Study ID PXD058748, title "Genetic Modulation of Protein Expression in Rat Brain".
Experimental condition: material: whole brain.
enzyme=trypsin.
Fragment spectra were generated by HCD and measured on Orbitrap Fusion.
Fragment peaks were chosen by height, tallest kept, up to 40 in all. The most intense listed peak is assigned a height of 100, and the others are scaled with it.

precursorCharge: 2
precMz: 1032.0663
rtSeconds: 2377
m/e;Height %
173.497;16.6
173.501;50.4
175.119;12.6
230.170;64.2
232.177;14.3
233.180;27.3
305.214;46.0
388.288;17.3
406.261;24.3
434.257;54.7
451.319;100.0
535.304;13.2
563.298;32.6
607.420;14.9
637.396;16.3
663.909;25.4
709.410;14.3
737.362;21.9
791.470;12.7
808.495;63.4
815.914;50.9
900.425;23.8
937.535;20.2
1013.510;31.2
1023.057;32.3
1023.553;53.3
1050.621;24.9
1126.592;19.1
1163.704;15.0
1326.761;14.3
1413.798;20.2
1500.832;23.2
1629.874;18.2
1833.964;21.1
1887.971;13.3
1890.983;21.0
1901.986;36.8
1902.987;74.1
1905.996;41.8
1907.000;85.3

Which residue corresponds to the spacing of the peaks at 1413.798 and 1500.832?
Measured gap 87.034 versus residue mass 87.032: a match to serine (S).

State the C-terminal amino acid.
K, lysine.

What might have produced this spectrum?
[TMTpro]-EESSYLLESNRK[TMTpro]
Probability correct: 0.99

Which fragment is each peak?
451.319 is y(1), 808.495 is y(4), 434.257 is b(1), 1023.553 is p-NH3^2+, 305.214 is tag ion, 563.298 is b(2), 1023.057 is p-H2O^2+, 1013.510 is b(6), 1050.621 is y(6), 406.261 is a(1), 900.425 is b(5), 1500.832 is y(10), 737.362 is b(4), 937.535 is y(5), 1413.798 is y(9), 1126.592 is b(7), 1629.874 is y(11), 1163.704 is y(7), 607.420 is y(2), 1326.761 is y(8), 535.304 is a(2), 791.470 is y(4)-NH3